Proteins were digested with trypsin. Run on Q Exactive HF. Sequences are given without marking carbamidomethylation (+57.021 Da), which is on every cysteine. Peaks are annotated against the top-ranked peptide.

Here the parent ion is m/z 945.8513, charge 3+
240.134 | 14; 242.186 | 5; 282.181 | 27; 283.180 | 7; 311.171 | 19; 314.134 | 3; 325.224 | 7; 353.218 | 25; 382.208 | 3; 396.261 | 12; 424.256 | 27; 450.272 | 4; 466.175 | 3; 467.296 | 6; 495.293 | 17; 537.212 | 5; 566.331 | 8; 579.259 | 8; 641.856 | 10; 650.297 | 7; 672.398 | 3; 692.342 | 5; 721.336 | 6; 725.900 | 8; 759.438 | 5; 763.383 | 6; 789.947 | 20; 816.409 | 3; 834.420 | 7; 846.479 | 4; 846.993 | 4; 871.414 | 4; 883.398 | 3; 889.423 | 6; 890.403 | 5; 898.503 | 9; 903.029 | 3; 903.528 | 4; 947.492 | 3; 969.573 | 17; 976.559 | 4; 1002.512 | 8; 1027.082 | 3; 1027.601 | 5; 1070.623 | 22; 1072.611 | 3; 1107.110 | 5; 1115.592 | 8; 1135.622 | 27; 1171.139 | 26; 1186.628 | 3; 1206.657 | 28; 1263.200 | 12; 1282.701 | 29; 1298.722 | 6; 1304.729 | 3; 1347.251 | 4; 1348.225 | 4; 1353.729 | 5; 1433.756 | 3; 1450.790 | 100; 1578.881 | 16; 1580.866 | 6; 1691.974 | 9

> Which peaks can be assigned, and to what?
240.134 [b3]; 242.186 [int IK]; 282.181 [int PAL]; 311.171 [b4]; 314.134 [int PDT]; 353.218 [int APAL]; 396.261 [a5]; 424.256 [b5]; 466.175 [int GCTF]; 467.296 [a6]; 495.293 [b6]; 566.331 [b7]; 641.856 [y12++]; 672.398 [y6]; 725.900 [y14++]; 759.438 [y7]; 789.947 [y15++]; 846.479 [y16++]; 903.029 [y17++]; 903.528 [y17++ 13C]; 969.573 [y9]; 976.559 [y18++]; 1027.082 [y19++]; 1070.623 [y10]; 1107.110 [y20++]; 1135.622 [y21++]; 1171.139 [y22++]; 1206.657 [y23++]; 1263.200 [y24++]; 1282.701 [y12]; 1298.722 [y25++]; 1347.251 [y26++]; 1353.729 [y13]; 1433.756 [y14-NH3]; 1450.790 [y14]; 1578.881 [y15]; 1691.974 [y16]

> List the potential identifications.
AAPALAAGCTFIIKPAPDTPLSALELAR 0.99

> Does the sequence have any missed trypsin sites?
Count: 0.

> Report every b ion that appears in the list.
b3, b4, b5, b6 and b7.

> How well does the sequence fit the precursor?
The calculated m/z comes out at 945.8528, for an error of -1.5 ppm.